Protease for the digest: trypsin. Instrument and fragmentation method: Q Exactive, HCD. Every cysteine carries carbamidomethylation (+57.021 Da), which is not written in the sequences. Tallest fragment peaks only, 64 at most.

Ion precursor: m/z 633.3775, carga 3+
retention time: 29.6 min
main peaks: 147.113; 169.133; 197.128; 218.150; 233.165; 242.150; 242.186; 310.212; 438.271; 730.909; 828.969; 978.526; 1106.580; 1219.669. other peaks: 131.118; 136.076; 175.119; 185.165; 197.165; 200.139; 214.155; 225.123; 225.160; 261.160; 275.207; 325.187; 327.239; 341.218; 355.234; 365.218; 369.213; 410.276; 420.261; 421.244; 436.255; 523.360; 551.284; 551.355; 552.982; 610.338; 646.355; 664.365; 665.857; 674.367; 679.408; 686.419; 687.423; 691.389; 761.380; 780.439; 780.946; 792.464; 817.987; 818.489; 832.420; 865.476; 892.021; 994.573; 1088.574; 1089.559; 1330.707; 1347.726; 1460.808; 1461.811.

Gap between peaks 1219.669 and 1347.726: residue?
Between the peaks lies a gap of 128.057, matching glutamine (Q), for which the residue mass is 128.059.

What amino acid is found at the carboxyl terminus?
Lysine, i.e. K.

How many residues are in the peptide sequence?
It contains 17 residues.

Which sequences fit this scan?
{"LKPVLQIQGEKLDAFAK": "high, 99%"}

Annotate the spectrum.
147.11 is y1; 169.13 is internal PV-CO; 197.13 is internal PV; 200.14 is y2-H2O; 214.16 is internal LQ-CO; 218.15 is y2; 225.16 is b2-NH3; 242.15 is internal LQ; 242.19 is b2; 310.21 is internal PVL; 341.22 is internal VLQ; 355.23 is internal LQI; 365.22 is y3; 436.26 is y4; 438.27 is internal PVLQ; 551.28 is y5; 551.36 is internal PVLQI; 552.98 is y15+++; 610.34 is y11++; 646.36 is y6-H2O; 664.37 is y6; 665.86 is y12-NH3++; 674.37 is y12++; 730.91 is y13++; 780.44 is y14++; 780.95 is y14++ M+1; 792.46 is y7; 828.97 is y15++; 978.53 is y9; 1088.57 is y10-H2O; 1089.56 is y10-NH3; 1106.58 is y10; 1219.67 is y11; 1330.71 is y12-NH3; 1347.73 is y12; 1460.81 is y13; 1461.81 is y13 M+1